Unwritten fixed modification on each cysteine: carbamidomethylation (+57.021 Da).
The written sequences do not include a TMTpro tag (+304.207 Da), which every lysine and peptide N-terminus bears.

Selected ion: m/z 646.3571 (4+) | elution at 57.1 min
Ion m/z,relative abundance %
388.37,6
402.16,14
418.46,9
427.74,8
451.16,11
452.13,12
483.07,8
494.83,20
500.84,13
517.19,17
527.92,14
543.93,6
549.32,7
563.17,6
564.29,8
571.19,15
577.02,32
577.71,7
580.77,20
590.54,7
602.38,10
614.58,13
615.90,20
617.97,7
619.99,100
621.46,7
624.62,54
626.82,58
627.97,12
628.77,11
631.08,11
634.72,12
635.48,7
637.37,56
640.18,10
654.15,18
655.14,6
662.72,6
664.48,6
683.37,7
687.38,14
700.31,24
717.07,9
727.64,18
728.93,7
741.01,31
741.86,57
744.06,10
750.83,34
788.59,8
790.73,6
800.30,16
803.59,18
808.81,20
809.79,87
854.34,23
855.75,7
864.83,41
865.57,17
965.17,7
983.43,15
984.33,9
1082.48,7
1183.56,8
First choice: EKESAVFTVELSHDNIR, confident
Mods: only the fixed ones
Chemical formula: C101[13C]14H186N26[15N]4O36
Calculated monoisotopic mass: 2581.3997 Da
Mass error: -0.2 ppm
Intensity explained: 33%
Cleavages seen: 9 of 16
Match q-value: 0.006
Annotated peaks: y3 at 402.16; y4 at 517.19; y5 at 654.15; y7 at 854.34; y7(2+) at 427.74; y8 at 983.43; y10 at 1183.56; y16(3+) at 717.07; b6(2+) at 626.82; b7(2+) at 700.31; b9(2+) at 800.30; b10(2+) at 864.83; b12(2+) at 965.17; b16(3+) at 803.59; b8-H2O(2+) or y13-H2O(2+) at 741.86; y13(2+) or b8(2+) at 750.83; y5 isotope at 655.14; y8 isotope at 984.33

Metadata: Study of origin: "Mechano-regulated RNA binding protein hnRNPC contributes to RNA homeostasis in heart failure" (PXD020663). Sample: Homo sapiens. The study asks how extracellular matrix remodelling in heart failure changes the RNA-binding protein hnRNPC, its localisation to the sarcomeric Z-disk, and alternative splicing. The proteomics part uses hnRNPC immunoprecipitation and TMT-labelled quantitative proteomics. The proteins were cleaved with trypsin. Fragmentation was carried out by CID, with Orbitrap Fusion Lumos as the instrument. Expect fragment mass errors of up to 0.5 m/z.